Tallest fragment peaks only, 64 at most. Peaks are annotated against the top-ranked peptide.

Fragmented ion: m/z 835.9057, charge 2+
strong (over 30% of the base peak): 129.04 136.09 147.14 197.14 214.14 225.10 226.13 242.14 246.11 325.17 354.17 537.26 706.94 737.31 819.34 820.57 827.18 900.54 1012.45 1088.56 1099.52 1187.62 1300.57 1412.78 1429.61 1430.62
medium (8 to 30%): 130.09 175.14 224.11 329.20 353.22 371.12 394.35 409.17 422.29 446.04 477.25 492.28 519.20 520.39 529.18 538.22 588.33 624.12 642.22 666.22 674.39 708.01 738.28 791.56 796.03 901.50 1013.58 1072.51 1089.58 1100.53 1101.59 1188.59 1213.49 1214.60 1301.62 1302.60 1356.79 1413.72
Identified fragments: 147.14 y1 +K; 246.11 y2 +V; 409.17 y3 +Y; 537.26 y4 +Q; 666.22 y5 +E; 737.31 y6 +A; 1012.45 y8 +FQ; 1099.52 y9 +S; 1213.49 y10 +N; 1300.57 y11 +S; 1429.61 y12 +E; 242.14 b2 +QL; 371.12 b3 +E; 129.04 y1-H2O; 519.20 y4-H2O; 224.11 b2-H2O; 225.10 b2-NH3; 353.22 b3-H2O; 354.17 b3-NH3; 642.22 b6-NH3; 214.14 a2; 827.18 precursor-H2O++; 136.09 imm. Y; 538.22 y4 M+1; 738.28 y6 M+1; 1013.58 y8 M+1; 1100.53 y9 M+1; 1214.60 y10 M+1; 1301.62 y11 M+1; 1430.62 y12 M+1
Best candidate: QLESNSFQAEQYVK
Certainty: 0.99
Precursor error: +1.2 ppm
Intensity explained: 55%
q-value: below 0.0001
Protein match: Exocyst complex component 8 (exoc8, Q5U247)
Location: 14-27
Order taken from the database: Q1-L2, F7-Q8

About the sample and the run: Derived from Xenopus laevis. Sample conditions: material: egg extract; extract: biotinylated H3.3 N-terminal tail peptide pull-down, streptavidin beads. Digest: trypsin. The spectra come from Orbitrap Fusion, and fragmentation was by HCD. Fragments were measured at unit resolution, so match them within 0.5 m/z.